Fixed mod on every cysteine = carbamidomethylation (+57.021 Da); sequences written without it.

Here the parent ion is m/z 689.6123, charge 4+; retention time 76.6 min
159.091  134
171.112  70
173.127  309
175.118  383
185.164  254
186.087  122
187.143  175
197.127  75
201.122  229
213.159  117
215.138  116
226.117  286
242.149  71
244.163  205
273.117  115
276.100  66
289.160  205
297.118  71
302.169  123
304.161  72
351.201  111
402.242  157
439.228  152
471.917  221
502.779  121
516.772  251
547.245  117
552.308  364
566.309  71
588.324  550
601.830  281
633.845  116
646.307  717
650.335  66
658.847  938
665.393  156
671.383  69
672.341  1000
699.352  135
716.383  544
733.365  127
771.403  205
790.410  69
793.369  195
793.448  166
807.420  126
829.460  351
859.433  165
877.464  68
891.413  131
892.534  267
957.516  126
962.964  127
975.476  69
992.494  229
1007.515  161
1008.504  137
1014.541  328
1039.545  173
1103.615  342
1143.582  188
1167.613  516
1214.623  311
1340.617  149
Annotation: y1 (175.118), y2 (289.160), y3 (402.242), y4 (588.324), y5 (716.383), y6 (829.460), y7 (957.516), y8 (1014.541), y9 (1143.582), y10 (1214.623), b10++ (516.772), b11++ (566.309), b12++ (601.830), b13++ (658.847), b14+++ (471.917), b15++ (771.403), y5-NH3 (699.352), y18-NH3++ (1007.515), b13-NH3++ (650.335), a2 (171.112), int. AN (186.087), int. PV (197.127), int. PQ (226.117), int. QL (242.149), imm(W) (159.091)
Match: TPSDKPVAHVVANPQAEGQLQWLNR 0.99
Mods: none
Formula: C121H191N37O37
Calculated monoisotopic mass: 2754.4202 Da
Share of listed intensity explained: 44%
Bond coverage: 15 of 24
Protein match: Tumor necrosis factor (TNF, P01375)
Location: 83-107
Precursor neutral mass: 2754.420 Da

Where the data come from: Organism of origin: Homo sapiens. The sample: material: monocyte culture supernatant (secretome); method: SDS-PAGE in-gel digest, nanoLC-MS/MS Q Exactive HCD, label-free. The digest was prepared with trypsin. Fragmentation = HCD.